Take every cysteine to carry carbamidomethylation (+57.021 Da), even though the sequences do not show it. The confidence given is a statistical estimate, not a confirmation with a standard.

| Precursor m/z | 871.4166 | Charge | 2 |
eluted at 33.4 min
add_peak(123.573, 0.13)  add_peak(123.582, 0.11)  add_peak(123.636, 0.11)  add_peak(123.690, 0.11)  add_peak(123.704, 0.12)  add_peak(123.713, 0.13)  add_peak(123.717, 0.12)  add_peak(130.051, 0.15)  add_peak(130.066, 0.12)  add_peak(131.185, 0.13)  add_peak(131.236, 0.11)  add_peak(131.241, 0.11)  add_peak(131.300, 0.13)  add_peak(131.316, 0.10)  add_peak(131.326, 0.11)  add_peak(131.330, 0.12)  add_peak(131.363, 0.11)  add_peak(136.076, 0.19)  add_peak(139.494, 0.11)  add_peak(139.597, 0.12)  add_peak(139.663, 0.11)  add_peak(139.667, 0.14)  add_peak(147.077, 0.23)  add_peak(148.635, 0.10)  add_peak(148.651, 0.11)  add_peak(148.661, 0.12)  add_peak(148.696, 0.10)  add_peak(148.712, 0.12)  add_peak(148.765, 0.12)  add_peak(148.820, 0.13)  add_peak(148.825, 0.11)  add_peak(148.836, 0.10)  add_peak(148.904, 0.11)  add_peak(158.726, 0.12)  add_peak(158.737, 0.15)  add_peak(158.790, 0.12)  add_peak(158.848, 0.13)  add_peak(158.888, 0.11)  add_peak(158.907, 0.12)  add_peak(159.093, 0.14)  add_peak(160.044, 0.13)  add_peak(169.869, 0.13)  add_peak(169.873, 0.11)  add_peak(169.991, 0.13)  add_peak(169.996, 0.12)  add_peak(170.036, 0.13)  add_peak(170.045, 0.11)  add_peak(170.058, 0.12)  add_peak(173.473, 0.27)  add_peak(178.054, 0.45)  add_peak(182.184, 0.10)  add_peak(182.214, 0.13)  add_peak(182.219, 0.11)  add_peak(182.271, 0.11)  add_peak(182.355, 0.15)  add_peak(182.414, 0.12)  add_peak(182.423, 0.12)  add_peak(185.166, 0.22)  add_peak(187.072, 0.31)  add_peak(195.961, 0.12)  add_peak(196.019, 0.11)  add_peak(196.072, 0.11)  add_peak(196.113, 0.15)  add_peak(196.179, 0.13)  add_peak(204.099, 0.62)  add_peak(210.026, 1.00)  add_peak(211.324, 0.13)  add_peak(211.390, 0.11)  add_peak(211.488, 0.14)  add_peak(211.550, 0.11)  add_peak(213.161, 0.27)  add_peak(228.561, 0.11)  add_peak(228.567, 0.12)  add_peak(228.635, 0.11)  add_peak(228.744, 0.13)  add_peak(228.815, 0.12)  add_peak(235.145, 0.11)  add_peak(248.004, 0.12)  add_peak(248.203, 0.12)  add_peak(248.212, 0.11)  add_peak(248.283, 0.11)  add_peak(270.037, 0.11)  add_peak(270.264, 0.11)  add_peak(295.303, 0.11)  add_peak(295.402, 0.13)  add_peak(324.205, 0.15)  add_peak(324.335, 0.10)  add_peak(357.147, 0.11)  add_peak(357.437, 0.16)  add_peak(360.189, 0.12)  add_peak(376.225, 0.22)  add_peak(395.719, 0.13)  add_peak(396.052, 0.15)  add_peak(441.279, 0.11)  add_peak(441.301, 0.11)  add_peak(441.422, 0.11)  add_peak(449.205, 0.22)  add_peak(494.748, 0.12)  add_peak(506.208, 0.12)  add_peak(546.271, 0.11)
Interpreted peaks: y1 +Q at 147.077 | y2 +G at 204.099 | y4 +GV at 360.189 | y5 +W at 546.271 | b2 +IV at 213.161 | b3 +Y at 376.225 | y1-NH3 at 130.051 | y2-NH3 at 187.072 | a2 at 185.166 | imm Y at 136.076 | imm W at 159.093
Candidate: IVYVESPYMNWGVGQ (likely, 75%)

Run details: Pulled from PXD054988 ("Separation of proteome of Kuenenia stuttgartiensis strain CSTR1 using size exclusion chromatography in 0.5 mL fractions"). Sample organism: Candidatus Kuenenia stuttgartensis. Cleavage enzyme: trypsin. MS/MS on Orbitrap Fusion, fragmentation by HCD.